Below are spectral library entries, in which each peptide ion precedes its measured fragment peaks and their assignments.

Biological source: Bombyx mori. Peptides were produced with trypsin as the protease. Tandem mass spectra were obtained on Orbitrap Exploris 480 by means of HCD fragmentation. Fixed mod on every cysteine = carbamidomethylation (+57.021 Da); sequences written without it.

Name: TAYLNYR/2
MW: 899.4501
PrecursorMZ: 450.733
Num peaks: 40
101.071 19
102.055 14
110.071 21
120.081 5
129.102 13
130.087 15
136.076 82 Imm-Y
145.097 100 a2
147.113 10
155.081 5 b2-H2O
173.092 49 b2
173.128 6
175.120 22 y1
186.087 4
199.181 50
201.087 5
204.135 5
207.112 7
227.176 18
232.141 5
248.161 9
249.160 16 internal-YL-CO
277.156 7 internal-YL
299.173 6
321.156 7 y2-NH3
338.185 7 y2
351.174 6
359.196 5
367.198 4
377.205 5
391.200 5 internal-YLN
435.199 7 y3-NH3
562.284 26
565.310 52 y4
604.283 4
657.360 4
675.369 53
728.374 86 y5
788.455 18
799.411 16 y6
Posterior probability: 99%

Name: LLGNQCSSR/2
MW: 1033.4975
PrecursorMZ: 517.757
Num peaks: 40
129.066 2
129.102 10
130.087 2
136.076 4
147.113 5
171.112 2 internal-LG
175.119 11 y1
196.145 3
197.129 4
199.072 2
199.181 51 a2
214.155 4
215.115 3
224.139 3
226.120 2
227.176 11 b2
233.123 3
242.149 3
261.156 3
262.152 4 y2
289.133 2
300.131 3 internal-GNQ
349.183 7 y3
352.200 2
353.186 2
456.255 2
461.217 2 y8²⁺
478.228 3
509.213 13 y4
559.274 9
560.276 12
620.248 3 y5-NH3
637.273 10 y5
751.316 10 y6
790.328 2 y7-H2O
791.310 9 y7-NH3
808.338 100 y7
819.305 3
904.398 2 y8-NH3
921.422 17 y8
Posterior probability: 99%

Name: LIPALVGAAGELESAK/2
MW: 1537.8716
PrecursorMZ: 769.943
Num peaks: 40
159.092 12
169.098 56
175.119 12
199.181 23 a2
200.140 11 y2-H2O
233.165 100
234.144 19
261.160 58
282.182 57 internal-IPA
294.182 17
319.173 19
353.256 12
359.121 12
381.251 14 internal-PALV
395.223 15
404.254 11
458.186 8
476.200 11
519.281 15
547.295 9
581.292 8
618.348 11
619.352 13
705.389 9
706.380 8
733.377 17 y7
751.364 12
804.417 20 y8
875.448 11 y9
932.470 69 y10
935.476 9
1002.520 18
1031.540 36 y11
1049.516 9
1144.625 15 y12
1163.542 30
1164.546 50
1215.662 9 y13
1277.632 18
1312.711 16 y14
Posterior probability: 99%

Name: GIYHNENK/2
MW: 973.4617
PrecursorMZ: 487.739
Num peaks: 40
102.055 21 Imm-E
110.071 52 Imm-H
129.066 12
129.102 94 y1-H2O
130.087 24 y1-NH3
136.076 93 Imm-Y
141.066 16
143.118 100 a2
147.113 34 y1
159.077 15
171.077 19
171.113 13 b2
175.119 29
186.123 11
187.071 13
189.088 18
217.081 15
225.087 15
237.619 10
251.102 14
252.108 17 internal-HN
258.142 11
261.157 14 y2
262.151 56
301.129 24 internal-YH
302.098 10
321.154 16 y5²⁺
400.985 10
402.687 15 y6²⁺
470.264 26
474.231 21
479.225 24 precursor-NH3²⁺
479.718 29
499.738 12
504.245 21 y4
544.217 10 internal-YHNE
611.292 21
641.304 31 y5
804.367 19 y6
813.355 14
Posterior probability: 99%

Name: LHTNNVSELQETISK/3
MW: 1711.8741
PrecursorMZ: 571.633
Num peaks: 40
175.119 15
187.108 27
197.129 8
199.072 6
215.103 11
217.082 9
228.135 10
231.115 6
234.147 24 y2
242.150 8
251.150 23 b2
259.108 13
341.159 14
342.146 15
347.231 7 y3
352.199 6 b3
359.171 24
387.272 16
448.283 10 y4
466.242 7 b4
563.266 10 b5-NH3
573.340 100
577.322 14 y5
580.285 43 b5
601.350 7
679.353 10 b6
688.354 12 y6-NH3
705.380 16 y6
749.377 7
787.421 7
788.424 9
818.468 10 y7
819.470 12
878.416 6
895.432 7 b8
896.430 10
916.483 7
948.503 8
1034.539 8 y9
1035.541 16
Posterior probability: 99%